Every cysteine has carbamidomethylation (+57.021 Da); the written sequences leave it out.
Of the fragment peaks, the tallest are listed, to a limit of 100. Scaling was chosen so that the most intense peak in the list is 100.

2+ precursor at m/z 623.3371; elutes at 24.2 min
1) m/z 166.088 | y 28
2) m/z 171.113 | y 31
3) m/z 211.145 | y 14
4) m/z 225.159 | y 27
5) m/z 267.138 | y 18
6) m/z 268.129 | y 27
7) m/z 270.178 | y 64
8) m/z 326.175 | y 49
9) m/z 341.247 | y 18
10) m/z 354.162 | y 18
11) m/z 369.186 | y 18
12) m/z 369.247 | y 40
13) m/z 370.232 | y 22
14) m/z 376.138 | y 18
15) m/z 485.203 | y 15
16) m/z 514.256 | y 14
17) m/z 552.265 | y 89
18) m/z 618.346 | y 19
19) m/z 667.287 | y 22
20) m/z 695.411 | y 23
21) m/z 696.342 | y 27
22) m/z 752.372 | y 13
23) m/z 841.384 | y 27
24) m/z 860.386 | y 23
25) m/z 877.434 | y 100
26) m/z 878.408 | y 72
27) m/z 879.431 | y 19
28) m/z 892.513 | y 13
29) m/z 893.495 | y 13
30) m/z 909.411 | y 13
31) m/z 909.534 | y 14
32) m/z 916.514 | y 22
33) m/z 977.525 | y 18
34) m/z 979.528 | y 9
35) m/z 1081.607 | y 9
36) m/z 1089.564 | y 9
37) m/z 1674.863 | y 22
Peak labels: 166.088 y1 +F, 267.138 y2 +T, 354.162 y3 +S, 552.265 y5 +PT, 667.287 y6 +D, 877.434 y8 +PL, 171.113 b2 +AV, 270.178 b3 +V, 369.247 b4 +V, 892.513 b9, 979.528 b10 +S, 211.145 int. PL, 326.175 int. PLD
Rank 1: AVVVPLDPTSTF
Probability correct: 0.99
Chemical formula: C58H92N12O18; Mass error: -4.5 ppm; Bond coverage: 8 of 11

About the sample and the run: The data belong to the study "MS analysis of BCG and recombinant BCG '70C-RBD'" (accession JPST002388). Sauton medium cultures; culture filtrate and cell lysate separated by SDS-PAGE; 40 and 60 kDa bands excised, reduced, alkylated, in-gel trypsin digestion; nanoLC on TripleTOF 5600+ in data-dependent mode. The proteins underwent trypsin digestion. Spectrometer: TripleTOF 5600.